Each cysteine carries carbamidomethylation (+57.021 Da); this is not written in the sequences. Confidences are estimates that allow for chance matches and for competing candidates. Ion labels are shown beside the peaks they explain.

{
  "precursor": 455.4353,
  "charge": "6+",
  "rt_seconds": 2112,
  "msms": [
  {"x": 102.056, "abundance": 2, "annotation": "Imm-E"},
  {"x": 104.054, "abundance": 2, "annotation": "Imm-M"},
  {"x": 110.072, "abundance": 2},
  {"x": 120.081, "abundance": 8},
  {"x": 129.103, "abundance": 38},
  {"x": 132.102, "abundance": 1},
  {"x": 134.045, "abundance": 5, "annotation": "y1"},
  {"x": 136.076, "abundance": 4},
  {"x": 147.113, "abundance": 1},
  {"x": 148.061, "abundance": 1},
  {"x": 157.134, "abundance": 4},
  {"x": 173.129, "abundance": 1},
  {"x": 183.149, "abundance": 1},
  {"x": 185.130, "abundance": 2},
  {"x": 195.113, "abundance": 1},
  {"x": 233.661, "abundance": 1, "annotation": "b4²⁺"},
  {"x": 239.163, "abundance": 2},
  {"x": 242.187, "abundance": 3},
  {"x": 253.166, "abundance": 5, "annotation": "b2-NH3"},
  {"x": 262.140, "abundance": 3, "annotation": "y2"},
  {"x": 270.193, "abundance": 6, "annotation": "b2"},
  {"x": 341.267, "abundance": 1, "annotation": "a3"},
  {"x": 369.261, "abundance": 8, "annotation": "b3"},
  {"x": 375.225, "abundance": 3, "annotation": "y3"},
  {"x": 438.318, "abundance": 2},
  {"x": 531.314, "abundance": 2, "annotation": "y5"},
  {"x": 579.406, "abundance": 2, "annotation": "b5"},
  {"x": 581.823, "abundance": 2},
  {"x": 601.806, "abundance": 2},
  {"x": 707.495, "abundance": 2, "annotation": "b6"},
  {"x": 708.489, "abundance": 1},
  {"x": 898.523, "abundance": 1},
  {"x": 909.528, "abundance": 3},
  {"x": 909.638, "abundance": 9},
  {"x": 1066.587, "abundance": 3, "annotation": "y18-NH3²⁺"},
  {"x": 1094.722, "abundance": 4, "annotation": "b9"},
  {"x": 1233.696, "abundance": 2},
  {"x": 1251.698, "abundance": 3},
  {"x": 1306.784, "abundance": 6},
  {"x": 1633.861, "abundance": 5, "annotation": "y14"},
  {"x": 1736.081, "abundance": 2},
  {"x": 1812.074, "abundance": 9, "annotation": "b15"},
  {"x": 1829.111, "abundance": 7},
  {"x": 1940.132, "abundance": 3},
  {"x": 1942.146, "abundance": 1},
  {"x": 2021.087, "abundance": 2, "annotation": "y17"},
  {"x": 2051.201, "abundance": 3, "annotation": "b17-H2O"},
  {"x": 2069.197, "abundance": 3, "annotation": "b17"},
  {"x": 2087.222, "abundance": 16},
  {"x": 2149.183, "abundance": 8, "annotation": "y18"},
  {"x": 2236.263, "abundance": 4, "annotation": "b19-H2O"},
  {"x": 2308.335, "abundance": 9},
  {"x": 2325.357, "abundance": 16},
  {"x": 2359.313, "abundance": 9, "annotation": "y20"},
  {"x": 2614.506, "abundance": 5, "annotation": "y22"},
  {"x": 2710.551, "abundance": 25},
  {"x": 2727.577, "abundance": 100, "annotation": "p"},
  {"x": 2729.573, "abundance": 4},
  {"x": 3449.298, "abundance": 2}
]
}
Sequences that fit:
* IRVPLKKMKSIRETMKEQGVLKD (0.99)
PTMs: none; Chemical formula: C119H215N35O33S2; Calculated monoisotopic mass: 2726.5663 Da; Explained intensity: 52%; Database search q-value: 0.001; Protein: Gastricsin (Pgc, Q9D7R7); Location: 19-41; Species: Mus musculus; Precursor neutral mass: 2726.568 Da; Order not shown by the fragments: K7-K9, S10-M15, K16-E17, G19-V20

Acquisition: Taxon: Mus musculus. The experiment did not involve protease digestion of the sample. Spectra from Q Exactive.